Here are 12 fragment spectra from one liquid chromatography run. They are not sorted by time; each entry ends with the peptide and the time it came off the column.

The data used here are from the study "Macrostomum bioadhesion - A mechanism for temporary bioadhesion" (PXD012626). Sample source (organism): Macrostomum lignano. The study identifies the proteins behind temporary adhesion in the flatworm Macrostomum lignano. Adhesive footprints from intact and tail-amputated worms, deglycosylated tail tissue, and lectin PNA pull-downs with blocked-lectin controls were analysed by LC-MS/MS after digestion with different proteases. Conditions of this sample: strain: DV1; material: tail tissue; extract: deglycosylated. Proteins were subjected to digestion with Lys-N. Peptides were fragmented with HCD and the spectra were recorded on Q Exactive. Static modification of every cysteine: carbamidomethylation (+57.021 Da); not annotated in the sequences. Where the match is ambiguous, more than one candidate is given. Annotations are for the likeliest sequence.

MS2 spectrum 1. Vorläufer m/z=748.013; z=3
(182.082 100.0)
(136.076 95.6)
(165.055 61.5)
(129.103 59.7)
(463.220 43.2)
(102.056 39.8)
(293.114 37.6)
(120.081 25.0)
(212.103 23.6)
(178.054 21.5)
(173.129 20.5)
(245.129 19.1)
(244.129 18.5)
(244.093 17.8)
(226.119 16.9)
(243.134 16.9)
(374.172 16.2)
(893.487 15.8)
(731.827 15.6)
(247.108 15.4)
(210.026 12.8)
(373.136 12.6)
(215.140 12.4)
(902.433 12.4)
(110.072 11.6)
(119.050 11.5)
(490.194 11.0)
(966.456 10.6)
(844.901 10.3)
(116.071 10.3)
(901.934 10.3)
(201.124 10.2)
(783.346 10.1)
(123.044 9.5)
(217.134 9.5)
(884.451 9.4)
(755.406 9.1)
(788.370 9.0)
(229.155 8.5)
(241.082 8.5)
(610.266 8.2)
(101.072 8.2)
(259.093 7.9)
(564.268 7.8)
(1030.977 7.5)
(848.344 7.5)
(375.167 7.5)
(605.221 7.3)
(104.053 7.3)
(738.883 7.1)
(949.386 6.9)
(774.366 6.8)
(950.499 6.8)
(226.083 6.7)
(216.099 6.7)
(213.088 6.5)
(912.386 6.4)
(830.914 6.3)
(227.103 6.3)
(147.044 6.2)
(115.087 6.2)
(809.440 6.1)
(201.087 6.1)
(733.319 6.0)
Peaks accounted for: y1 +Y (182.08), b2 +KD (244.13), b6 (733.32), b7 +D (848.34), b8 +T (949.39), b12++ (731.83), b13++ +I (788.37), b15++ +IN (901.93), b16++ +E (966.46), b17++ +E (1030.98), y2-H2O (293.11), b2-H2O (226.12), b2-NH3 (227.10), int NEE (373.14), int PNY (375.17), int DPNY (490.19), int PNYDD (605.22), Imm-E (102.06), Imm-Y (136.08), b15++ M+1 (902.43)
First choice: KDPNYDDTVEERIINEEY
Probability correct: 0.99
Retention time: 42.3 min

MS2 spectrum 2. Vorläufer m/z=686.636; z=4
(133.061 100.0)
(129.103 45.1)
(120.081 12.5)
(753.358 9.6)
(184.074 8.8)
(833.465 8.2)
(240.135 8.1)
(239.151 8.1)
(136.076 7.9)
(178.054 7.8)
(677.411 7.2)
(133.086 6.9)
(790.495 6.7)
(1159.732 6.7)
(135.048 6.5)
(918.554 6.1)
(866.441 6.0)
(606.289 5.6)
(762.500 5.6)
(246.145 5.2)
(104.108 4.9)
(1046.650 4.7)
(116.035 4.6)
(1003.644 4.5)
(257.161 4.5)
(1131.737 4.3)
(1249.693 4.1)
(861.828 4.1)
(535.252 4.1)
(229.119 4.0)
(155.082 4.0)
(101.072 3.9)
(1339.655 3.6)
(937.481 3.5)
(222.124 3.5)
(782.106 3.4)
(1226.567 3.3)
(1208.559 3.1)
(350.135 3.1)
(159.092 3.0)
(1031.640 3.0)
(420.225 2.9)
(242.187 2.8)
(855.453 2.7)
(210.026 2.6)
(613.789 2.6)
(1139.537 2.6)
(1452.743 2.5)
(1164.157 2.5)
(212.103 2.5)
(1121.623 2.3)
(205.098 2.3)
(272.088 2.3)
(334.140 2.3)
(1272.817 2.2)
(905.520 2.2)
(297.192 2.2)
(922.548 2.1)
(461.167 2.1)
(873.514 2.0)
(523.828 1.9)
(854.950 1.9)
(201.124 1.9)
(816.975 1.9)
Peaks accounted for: y1 +N (133.06), y2 +L (246.15), y9 (922.55), b2 +KQ (257.16), b3 +Y (420.23), b4 +D (535.25), b5 +A (606.29), b6 +F (753.36), b7 +L (866.44), b8 +A (937.48), b10 +SD (1139.54), b11 +S (1226.57), b11++ (613.79), b12 +I (1339.66), b13 +I (1452.74), b15++ +KQ (854.95), b21+++ (782.11), b23++ +PG (1249.69), b23+++ (833.47), y1-NH3 (116.04), y2-NH3 (229.12), y9-NH3 (905.52), b2-H2O (239.15), b2-NH3 (240.14), b11-H2O (1208.56), int GP (155.08), int SI (201.12), int GPG (212.10), int IK (242.19), int DAF (334.14), int YDA (350.14), Imm-Q (101.07), Imm-F (120.08), Imm-Y (136.08), b15++ M+1 (855.45)
First choice: KQYDAFLASDSIIKQIPRVLGPGLN
Probability correct: 0.99
Retention time: 54.6 min

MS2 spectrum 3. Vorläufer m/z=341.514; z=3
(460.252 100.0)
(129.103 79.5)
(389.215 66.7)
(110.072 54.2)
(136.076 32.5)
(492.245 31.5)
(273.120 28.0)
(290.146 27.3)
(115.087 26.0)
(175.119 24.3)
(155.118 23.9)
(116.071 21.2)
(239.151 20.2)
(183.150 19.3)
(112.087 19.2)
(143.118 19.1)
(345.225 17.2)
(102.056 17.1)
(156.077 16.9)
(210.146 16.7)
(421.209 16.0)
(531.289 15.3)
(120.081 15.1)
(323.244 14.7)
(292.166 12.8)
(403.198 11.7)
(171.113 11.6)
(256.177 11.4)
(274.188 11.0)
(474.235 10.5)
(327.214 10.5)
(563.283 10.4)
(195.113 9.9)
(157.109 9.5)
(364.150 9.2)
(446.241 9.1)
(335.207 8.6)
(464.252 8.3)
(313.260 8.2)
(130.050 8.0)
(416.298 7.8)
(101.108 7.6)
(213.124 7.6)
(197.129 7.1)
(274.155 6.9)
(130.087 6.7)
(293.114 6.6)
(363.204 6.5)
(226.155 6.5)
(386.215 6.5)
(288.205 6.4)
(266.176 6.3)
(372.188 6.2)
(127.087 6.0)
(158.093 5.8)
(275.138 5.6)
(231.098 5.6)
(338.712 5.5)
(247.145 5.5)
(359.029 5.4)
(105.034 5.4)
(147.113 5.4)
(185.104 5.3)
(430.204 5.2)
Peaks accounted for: y2 +RD (290.15), y3 +V (389.22), y3++ (195.11), y4 +A (460.25), y5 +A (531.29), b2 +KY (292.17), b3 +E (421.21), b4 +A (492.25), b5 +A (563.28), y2-NH3 (273.12), y3-NH3 (372.19), b2-H2O (274.16), b2-NH3 (275.14), b3-H2O (403.20), b4-H2O (474.24), a1 (101.11), a4 (464.25), int AVR (327.21), int YEA (364.15), Imm-E (102.06), Imm-R-NH3 (112.09), Imm-Y (136.08)
First choice: KYEAAAVRD
Probability correct: 0.99
Retention time: 16.3 min

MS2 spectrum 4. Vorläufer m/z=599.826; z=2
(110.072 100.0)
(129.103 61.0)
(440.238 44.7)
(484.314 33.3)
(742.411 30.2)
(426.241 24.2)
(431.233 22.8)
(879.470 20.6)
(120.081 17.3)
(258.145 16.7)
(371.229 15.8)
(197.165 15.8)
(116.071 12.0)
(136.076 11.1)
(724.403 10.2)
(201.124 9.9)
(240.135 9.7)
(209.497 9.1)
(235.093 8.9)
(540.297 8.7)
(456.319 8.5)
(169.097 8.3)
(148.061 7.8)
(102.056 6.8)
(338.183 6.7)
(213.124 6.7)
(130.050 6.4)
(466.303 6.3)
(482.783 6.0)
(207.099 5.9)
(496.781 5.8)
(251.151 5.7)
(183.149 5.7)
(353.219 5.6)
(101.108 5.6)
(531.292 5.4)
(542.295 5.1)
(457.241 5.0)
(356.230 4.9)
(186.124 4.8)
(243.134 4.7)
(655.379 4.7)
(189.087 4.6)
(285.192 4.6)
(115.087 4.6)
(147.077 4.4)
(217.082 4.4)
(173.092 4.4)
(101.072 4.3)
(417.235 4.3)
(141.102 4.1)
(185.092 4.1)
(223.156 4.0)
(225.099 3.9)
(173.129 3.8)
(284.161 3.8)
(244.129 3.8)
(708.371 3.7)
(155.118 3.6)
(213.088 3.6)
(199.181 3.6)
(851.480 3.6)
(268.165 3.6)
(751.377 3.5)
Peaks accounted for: y2 +ST (207.10), y4 +HI (457.24), b2 +KG (186.12), b3 +V (285.19), b4 +A (356.23), b6 +AD (542.30), b7 +L (655.38), b8 +S (742.41), b9 +H (879.47), b9++ (440.24), b10++ +I (496.78), b11++ +S (540.30), y1-H2O (102.06), y2-H2O (189.09), b2-NH3 (169.10), b3-NH3 (268.17), b8-H2O (724.40), b9-H2O++ (431.23), b11-H2O++ (531.29), a1 (101.11), a9 (851.48), int LS-CO (173.13), int LS (201.12), int HI-CO (223.16), int SH (225.10), int HI (251.15), int LSH (338.18), Imm-H (110.07)
First choice: KGVAADLSHIST
Probability correct: 0.99
Retention time: 28.4 min

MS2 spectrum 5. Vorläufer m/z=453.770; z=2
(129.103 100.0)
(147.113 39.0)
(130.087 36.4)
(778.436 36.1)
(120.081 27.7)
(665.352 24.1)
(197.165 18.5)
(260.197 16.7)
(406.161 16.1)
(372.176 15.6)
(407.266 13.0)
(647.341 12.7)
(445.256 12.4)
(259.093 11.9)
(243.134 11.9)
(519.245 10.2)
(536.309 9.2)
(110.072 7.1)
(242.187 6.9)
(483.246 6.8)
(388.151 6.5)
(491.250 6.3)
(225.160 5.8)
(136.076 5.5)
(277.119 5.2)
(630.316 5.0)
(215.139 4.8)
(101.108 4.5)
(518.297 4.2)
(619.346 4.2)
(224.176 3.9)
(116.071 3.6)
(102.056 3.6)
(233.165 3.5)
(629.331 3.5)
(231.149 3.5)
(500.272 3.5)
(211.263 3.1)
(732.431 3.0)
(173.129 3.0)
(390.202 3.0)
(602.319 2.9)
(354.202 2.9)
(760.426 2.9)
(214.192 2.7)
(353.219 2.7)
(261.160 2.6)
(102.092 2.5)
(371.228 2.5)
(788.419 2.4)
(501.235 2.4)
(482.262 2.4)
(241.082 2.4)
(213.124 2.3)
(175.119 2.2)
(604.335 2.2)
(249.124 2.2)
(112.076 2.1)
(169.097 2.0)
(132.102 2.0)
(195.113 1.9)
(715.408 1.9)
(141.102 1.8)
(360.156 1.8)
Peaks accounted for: y1 +K (147.11), y2 +L (260.20), y3 +F (407.27), y4 +E (536.31), y5 +E (665.35), y6 +L (778.44), b2 +KL (242.19), b3 +E (371.23), b4 +E (500.27), b5 +F (647.34), b6 +L (760.43), y1-H2O (129.10), y1-NH3 (130.09), y4-H2O (518.30), b2-H2O (224.18), b2-NH3 (225.16), b3-H2O (353.22), b3-NH3 (354.20), b4-H2O (482.26), b4-NH3 (483.25), b5-H2O (629.33), b5-NH3 (630.32), a1 (101.11), a2 (214.19), a5 (619.35), a6 (732.43), precursor-NH3++ (445.26), int LE-CO (215.14), int FL-CO (233.17), int EE-H2O (241.08), int LE (243.13), int EF-CO (249.12), int EE (259.09), int FL (261.16), int EF (277.12), int LEE (372.18), int EEF-H2O (388.15), int EFL (390.20), int EEF (406.16), int LEEF (519.25), Imm-E (102.06), Imm-F (120.08)
First choice: KLEEFLK
Probability correct: 0.99
Retention time: 29.2 min

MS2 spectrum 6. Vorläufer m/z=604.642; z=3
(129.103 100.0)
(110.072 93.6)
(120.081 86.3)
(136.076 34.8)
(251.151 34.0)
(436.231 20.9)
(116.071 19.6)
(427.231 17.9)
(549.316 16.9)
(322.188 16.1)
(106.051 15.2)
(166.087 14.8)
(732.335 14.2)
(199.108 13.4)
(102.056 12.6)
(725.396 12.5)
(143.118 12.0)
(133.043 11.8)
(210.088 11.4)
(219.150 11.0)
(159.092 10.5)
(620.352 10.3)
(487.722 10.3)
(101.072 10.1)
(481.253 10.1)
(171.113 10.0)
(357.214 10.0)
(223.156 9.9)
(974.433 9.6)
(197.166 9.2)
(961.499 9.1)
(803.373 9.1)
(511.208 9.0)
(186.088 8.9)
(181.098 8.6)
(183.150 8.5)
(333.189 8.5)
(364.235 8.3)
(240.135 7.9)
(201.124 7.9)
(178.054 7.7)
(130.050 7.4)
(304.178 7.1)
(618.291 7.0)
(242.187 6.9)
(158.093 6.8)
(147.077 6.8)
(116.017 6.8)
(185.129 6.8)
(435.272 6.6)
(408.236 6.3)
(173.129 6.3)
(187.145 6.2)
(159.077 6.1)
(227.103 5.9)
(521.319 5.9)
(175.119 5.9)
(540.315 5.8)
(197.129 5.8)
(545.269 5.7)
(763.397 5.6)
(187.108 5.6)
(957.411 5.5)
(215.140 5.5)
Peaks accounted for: y1 +S (106.05), y4 +HLA (427.23), y5 +L (540.32), y7 +NA (725.40), b2 +KI (242.19), b3 +D (357.21), b5 +TC (618.29), b6 +N (732.34), b7 +A (803.37), b9 +NG (974.43), b9++ (487.72), y2-H2O (159.08), b9-NH3 (957.41), int ALH (322.19), int LHL (364.24), int ALHL (435.27), int NALH (436.23), Imm-H (110.07), Imm-C(cam) (133.04)
First choice: KIDTCNANGLNALHLAS
Probability correct: 0.99
Retention time: 36.8 min

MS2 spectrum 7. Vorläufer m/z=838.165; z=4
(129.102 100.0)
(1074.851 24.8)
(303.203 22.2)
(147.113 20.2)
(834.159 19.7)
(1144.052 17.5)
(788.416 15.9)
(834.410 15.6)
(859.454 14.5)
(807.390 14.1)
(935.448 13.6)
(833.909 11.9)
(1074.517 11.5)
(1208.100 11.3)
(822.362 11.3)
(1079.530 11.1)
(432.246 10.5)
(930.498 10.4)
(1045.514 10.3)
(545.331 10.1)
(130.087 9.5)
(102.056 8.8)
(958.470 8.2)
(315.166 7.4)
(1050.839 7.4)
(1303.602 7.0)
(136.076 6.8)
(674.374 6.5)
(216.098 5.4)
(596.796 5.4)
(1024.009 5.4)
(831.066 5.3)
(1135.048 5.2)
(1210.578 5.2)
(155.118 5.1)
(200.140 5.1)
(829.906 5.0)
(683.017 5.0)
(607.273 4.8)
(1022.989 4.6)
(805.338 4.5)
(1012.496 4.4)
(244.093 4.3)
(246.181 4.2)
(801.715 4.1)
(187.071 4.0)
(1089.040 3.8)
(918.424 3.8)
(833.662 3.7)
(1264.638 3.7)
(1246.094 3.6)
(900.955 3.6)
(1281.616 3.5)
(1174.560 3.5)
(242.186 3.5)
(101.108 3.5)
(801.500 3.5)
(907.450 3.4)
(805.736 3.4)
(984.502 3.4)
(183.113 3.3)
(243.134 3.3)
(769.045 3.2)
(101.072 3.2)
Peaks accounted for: y1 +K (147.11), y2 +V (246.18), y3 +G (303.20), y4 +E (432.25), y5 +L (545.33), y6 +E (674.37), y7 +N (788.42), y8 +A (859.45), y9 +A (930.50), y10 +D (1045.51), y11 +E (1174.56), y12 +E (1303.60), y16++ (900.96), y17++ +D (958.47), y18++ +E (1022.99), y19++ +L (1079.53), y20++ +E (1144.05), y21++ +K (1208.10), y21+++ (805.74), y22++ +I (1264.64), y26+++ (1012.50), y27+++ +D (1050.84), y28+++ +A (1074.52), b2 +KA (200.14), b3 +D (315.17), b5 +YE (607.27), b7 +SQ (822.36), b8 +I (935.45), b10++ +KE (596.80), b17+++ (683.02), b19+++ +EE (769.05), b20++ +D (1210.58), b20+++ (807.39), b21++ +A (1246.09), b21+++ (831.07), b22++ +A (1281.62), y1-H2O (129.10), y1-NH3 (130.09), y20-H2O++ (1135.05), b2-NH3 (183.11), b7-NH3 (805.34), b8-NH3 (918.42), a1 (101.11), a8 (907.45), precursor-H2O++++ (833.66), precursor-NH3++++ (833.91), int AD (187.07), int SQ (216.10), int IK (242.19), int EL (243.13), int NE (244.09), Imm-Q (101.07), Imm-E (102.06), Imm-Y (136.08), precursor-NH3++++ M+1 (834.16), precursor-NH3++++ M+2 (834.41), y28+++ M+1 (1074.85)
First choice: KADYESQIKELEDRLLDEEDAANELEGVK
Probability correct: 0.99
Retention time: 54.0 min

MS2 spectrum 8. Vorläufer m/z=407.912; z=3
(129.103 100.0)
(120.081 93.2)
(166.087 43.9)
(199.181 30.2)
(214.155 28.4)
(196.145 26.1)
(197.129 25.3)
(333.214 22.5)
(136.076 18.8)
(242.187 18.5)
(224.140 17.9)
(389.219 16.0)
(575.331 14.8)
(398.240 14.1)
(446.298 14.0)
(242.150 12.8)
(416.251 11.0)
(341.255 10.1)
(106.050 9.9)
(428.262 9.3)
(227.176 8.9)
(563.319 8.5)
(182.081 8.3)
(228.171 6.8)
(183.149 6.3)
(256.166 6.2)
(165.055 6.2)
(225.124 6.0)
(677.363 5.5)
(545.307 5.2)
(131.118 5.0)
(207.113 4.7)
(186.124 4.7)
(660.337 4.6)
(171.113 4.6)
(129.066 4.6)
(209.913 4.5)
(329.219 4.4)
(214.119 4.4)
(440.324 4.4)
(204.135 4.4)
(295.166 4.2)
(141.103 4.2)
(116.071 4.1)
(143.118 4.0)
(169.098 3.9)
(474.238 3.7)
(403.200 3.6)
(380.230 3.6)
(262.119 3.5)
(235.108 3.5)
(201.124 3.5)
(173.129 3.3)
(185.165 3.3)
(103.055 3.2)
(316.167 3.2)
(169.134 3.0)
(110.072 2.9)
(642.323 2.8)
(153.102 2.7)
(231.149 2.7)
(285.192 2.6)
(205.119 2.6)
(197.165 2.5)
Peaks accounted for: y1 +S (106.05), y2 +V (205.12), y3 +K (333.21), y4 +I (446.30), b3 +KTV (329.22), b4 +S (416.25), b5 +F (563.32), b6 +N (677.36), b4-H2O (398.24), b5-H2O (545.31), b6-NH3 (660.34), int VIK (341.26), int VIKV (440.32), Imm-F (120.08)
First choice: KTVSFNVIKVS
Probability correct: 0.99
Retention time: 34.3 min

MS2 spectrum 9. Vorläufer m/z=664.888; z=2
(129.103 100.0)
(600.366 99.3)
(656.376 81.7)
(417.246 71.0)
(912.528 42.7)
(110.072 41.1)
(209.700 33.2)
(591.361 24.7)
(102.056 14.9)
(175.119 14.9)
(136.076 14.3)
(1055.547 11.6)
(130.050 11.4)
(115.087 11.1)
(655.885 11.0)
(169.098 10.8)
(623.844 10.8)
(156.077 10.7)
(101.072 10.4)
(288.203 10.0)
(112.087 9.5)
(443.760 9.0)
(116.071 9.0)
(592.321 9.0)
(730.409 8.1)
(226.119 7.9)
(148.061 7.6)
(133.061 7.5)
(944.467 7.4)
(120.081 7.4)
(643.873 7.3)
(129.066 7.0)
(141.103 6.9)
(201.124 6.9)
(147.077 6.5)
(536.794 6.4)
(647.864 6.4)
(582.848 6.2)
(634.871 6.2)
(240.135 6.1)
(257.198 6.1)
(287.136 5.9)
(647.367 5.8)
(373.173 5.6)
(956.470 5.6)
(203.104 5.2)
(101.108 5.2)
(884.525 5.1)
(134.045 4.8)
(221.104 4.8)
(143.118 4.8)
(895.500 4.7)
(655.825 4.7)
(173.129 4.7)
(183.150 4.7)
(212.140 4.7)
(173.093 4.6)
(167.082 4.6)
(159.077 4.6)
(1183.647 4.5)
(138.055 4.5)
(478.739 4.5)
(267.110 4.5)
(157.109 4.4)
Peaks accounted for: y1 +E (148.06), y3 +LR (417.25), y6 +LAE (730.41), y7++ +R (443.76), y9++ +GE (536.79), b2 +KK (257.20), b8 (912.53), b10++ +LR (591.36), y1-H2O (130.05), y2-NH3 (287.14), y9-NH3 (1055.55), y10-NH3 (1183.65), y10-NH3++ (592.32), b8-NH3 (895.50), b10-NH3++ (582.85), a1 (101.11), precursor-H2O++ (655.89), precursor-NH3++ (656.38), Imm-E (102.06), Imm-R-NH3 (112.09)
First choice: KKGERLAELRE
Probability correct: 0.99
Retention time: 17.3 min

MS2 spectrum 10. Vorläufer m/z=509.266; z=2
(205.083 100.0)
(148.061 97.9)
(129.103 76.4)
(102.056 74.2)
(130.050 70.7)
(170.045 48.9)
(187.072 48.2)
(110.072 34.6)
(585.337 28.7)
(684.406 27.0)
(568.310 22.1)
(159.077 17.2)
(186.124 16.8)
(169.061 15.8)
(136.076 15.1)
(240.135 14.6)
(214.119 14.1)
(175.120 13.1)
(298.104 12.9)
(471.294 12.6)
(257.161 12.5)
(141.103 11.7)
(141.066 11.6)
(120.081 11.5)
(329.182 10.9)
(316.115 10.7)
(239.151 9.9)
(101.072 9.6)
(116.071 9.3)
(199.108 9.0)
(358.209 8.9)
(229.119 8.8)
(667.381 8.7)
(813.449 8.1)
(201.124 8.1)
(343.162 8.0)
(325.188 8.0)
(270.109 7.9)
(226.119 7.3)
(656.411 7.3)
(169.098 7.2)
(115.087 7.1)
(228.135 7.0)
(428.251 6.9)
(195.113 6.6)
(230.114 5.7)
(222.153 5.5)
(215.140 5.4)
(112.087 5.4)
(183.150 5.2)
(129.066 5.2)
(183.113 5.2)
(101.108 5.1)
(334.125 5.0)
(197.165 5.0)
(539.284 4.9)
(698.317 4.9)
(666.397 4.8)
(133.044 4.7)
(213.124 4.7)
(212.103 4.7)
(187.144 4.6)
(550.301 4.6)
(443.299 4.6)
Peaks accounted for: y1 +E (148.06), y2 +G (205.08), y3 +E (334.13), b2 +KQ (257.16), b3 +T (358.21), b4 +I (471.29), b5 +N (585.34), b6 +V (684.41), b7 +E (813.45), y1-H2O (130.05), y2-H2O (187.07), y3-H2O (316.12), b2-H2O (239.15), b2-NH3 (240.14), b5-NH3 (568.31), b6-H2O (666.40), b6-NH3 (667.38), a1 (101.11), a4 (443.30), a6 (656.41), int NV-CO (186.12), int TI-CO (187.14), int VE-CO (201.12), int QT-H2O (212.10), int NV (214.12), int TI (215.14), int IN (228.14), int VE (229.12), int QT (230.11), int TIN (329.18), int NVE (343.16), int TINV (428.25), Imm-Q (101.07), Imm-E (102.06)
First choice: KQTINVEGE
Probability correct: 0.99
Retention time: 22.1 min

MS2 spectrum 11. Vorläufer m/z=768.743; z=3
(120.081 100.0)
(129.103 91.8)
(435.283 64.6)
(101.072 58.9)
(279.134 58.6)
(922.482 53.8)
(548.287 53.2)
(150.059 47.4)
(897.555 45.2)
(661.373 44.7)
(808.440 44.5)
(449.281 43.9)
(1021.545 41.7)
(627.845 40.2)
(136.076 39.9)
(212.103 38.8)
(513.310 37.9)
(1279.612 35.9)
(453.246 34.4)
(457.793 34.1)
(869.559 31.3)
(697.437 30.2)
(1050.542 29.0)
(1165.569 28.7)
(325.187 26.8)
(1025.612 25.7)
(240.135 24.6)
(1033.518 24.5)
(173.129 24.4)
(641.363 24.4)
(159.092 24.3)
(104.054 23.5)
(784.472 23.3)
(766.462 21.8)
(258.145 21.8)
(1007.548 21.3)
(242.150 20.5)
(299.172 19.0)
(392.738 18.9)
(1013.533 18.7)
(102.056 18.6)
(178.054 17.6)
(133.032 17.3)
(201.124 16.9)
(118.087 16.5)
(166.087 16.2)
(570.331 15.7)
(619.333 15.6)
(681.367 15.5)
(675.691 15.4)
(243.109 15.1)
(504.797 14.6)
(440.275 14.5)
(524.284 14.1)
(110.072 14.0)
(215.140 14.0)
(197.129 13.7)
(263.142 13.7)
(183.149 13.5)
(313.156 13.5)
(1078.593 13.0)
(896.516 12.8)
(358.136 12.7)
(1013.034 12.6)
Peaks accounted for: y1 +M (150.06), y2 +L (263.14), y4 +RE (548.29), y5 +L (661.37), y6 +F (808.44), y7 +N (922.48), y8 +Q (1050.54), y9 +D (1165.57), y10 +N (1279.61), b6 (697.44), b7 +S (784.47), b7++ (392.74), b8 +L (897.56), b8++ (449.28), b9 +Q (1025.61), b9++ (513.31), b10++ +N (570.33), b11++ +D (627.85), b17++ (1021.55), y8-NH3 (1033.52), b7-H2O (766.46), b8-H2O++ (440.28), b9-NH3++ (504.80), b11-NH3++ (619.33), b17-NH3++ (1013.03), a8 (869.56), int SL-CO (173.13), int SL (201.12), int LQ (242.15), int QN (243.11), int QND (358.14), Imm-Q (101.07), Imm-E (102.06), Imm-M (104.05), Imm-F (120.08), b17-NH3++ M+1 (1013.53)
First choice: KLRGLESLQNDQNFLRELM
Probability correct: 0.99
Retention time: 52.2 min

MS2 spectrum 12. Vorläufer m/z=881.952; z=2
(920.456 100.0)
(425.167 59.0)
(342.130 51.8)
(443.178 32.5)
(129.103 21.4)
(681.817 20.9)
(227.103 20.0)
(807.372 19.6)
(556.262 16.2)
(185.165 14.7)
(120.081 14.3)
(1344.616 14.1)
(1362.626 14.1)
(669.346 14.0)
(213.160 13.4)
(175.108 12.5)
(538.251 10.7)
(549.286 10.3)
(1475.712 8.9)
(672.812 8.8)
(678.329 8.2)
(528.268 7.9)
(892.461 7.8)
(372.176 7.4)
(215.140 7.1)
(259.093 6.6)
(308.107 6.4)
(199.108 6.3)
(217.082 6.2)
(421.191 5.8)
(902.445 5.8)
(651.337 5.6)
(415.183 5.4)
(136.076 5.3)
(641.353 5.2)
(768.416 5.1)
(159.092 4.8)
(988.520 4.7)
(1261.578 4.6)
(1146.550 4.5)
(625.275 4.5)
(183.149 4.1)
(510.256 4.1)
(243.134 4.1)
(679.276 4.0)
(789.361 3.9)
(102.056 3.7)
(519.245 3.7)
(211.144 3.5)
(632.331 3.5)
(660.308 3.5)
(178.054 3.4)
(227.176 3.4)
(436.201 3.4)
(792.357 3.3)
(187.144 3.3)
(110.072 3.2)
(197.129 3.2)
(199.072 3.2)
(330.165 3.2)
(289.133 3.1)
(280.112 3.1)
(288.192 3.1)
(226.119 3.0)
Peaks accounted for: y2 +VG (175.11), y3 +L (288.19), b2 +KC (289.13), b3 +F (436.20), b4 +I (549.29), b5 +E (678.33), b6 +E (807.37), b7 +I (920.46), b9 +PE (1146.55), b10 +D (1261.58), b11 +T (1362.63), b11++ (681.82), b12 +L (1475.71), b6-H2O (789.36), b7-H2O (902.45), b11-H2O (1344.62), b11-H2O++ (672.81), a7 (892.46), int DTL (330.17), int PED (342.13), int IEE (372.18), int CFI (421.19), int PEDT (443.18), int FIEE (519.25), int PEDTL (556.26), int PEDTLL (669.35), Imm-E (102.06), Imm-F (120.08)
First choice: KCFIEEIPEDTLLVG
Probability correct: 0.99
Retention time: 53.4 min